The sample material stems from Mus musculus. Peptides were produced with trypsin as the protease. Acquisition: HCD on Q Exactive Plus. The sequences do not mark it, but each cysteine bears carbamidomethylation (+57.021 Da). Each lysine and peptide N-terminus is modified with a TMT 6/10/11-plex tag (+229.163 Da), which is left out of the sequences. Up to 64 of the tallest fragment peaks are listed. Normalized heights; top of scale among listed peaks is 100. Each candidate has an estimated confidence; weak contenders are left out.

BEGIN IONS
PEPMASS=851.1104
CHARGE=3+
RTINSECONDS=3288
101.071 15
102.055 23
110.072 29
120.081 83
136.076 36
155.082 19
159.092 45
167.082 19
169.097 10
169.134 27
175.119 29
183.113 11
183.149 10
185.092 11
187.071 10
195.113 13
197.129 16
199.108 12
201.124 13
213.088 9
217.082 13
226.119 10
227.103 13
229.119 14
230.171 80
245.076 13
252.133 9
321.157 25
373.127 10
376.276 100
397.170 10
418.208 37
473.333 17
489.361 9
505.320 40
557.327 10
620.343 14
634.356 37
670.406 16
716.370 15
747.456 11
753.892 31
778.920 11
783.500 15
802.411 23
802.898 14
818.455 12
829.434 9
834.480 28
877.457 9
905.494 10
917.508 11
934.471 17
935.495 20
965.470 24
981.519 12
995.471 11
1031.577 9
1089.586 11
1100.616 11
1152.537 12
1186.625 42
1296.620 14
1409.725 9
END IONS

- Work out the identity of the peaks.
  376.276 = y1 | 505.320 = y2 | 620.343 = y3 | 877.457 = y5 | 934.471 = y6 | 1152.537 = y8 | 557.327 = b4 | 670.406 = b5 | 783.500 = b6 | 1100.616 = b9 | 101.071 = imm(Q) | 102.055 = imm(E) | 159.092 = imm(W) | 230.171 = tag ion

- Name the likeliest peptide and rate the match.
  1. GGNVLITDTWISMGQEDEK (0.99)

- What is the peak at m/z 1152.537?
  The peak at m/z 1152.537 is y8: the last 8 residues (SMGQEDEK), charge 1+.

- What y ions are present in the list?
  y1, y2, y3, y5, y6 and y8.

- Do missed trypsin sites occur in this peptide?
  The peptide contains none.